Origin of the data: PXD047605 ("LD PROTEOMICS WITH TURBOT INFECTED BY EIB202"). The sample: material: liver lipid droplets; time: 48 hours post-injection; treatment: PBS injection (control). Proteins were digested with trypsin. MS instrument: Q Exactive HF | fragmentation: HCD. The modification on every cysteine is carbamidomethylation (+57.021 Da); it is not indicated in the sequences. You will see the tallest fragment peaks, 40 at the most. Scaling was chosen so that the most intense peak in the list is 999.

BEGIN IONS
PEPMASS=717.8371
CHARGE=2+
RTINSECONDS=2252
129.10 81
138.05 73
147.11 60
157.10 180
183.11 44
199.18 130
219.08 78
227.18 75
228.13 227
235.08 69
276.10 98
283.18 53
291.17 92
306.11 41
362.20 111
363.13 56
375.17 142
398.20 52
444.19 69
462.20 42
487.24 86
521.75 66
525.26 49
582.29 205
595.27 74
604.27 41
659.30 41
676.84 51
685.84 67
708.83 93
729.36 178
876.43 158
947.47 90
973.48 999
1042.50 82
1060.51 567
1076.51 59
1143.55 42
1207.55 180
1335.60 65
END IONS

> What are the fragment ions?
147.11 = y1+ +K | 291.17 = y3+ +GS | 362.20 = y4+ +A | 525.26 = y5+ +Y | 582.29 = y6+ +G | 729.36 = y7+ +F | 876.43 = y8+ +F | 973.48 = y9+ +P | 487.24 = y9++ | 1060.51 = y10+ +S | 1207.55 = y11+ +M[Oxidation] | 604.27 = y11++ | 1335.60 = y13+ +GA | 157.10 = b2+ +VG | 228.13 = b3+ +A | 375.17 = b4+ +M[Oxidation] | 462.20 = b5+ +S | 1042.50 = y10-H2O+ | 521.75 = y10-H2O++ | 1143.55 = y11-CH4SO+ | 595.27 = y11-H2O++ | 659.30 = y13-H2O++ | 398.20 = b5-CH4SO+ | 444.19 = b5-H2O+ | 129.10 = a2+ | 685.84 = precursor-CH4SO++ | 708.83 = precursor-H2O++ | 219.08 = int(AM[Oxidation]) | 235.08 = int(M[Oxidation]S) | 276.10 = int(GAM[Oxidation]) | 306.11 = int(AM[Oxidation]S) | 363.13 = int(GAM[Oxidation]S)

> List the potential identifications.
VGAM[Oxidation]SPFFGYAGSK
Confidence: 99%